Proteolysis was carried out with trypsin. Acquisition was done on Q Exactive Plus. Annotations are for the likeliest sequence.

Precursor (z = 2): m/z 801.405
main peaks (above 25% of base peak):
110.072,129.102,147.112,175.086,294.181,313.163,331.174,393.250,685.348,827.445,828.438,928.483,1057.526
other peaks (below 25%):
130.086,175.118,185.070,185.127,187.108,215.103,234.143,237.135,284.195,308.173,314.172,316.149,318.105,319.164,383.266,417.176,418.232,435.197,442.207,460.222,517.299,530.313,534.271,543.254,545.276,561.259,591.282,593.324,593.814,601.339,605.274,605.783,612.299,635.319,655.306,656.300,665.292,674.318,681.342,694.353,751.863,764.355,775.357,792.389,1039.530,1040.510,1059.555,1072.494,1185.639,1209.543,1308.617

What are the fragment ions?
147.112 y1, 294.181 y2, 393.250 y3, 530.313 y4, 601.339 y5, 827.445 y7, 928.483 y8, 1057.526 y9, 1185.639 y10, 593.324 y10 2+, 694.353 y11 2+, 751.863 y12 2+, 215.103 b2, 417.176 b3, 545.276 b4, 674.318 b5, 775.357 b6, 1072.494 b9, 1209.543 b10, 605.274 b10 2+, 1308.617 b11, 129.102 y1-H2O, 130.086 y1-NH3, 1039.530 y9-H2O, 1040.510 y9-NH3, 685.348 y11-H2O 2+, 656.300 b5-H2O, 187.108 a2, 792.389 precursor-H2O 2+, 237.135 HV internal, 308.173 AHV internal, 331.174 W[+15.9949]K internal, 435.197 PEAH internal, 442.207 W[+15.9949]KE-H2O internal, 460.222 W[+15.9949]KE internal, 110.072 H immonium

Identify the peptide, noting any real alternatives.
VDW[+15.9949]KETPEAHVFK
Est. probability: 0.90

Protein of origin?
18.1 kDa class I heat shock protein (HSP18.1, P19037), residues 54 to 66; the same sequence is also encoded elsewhere (other genes: 1).

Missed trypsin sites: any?
1, located after K4.

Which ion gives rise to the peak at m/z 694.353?
m/z 694.353 is due to y11 2+, that is, the last 11 residues (WKETPEAHVFK), charge 2+.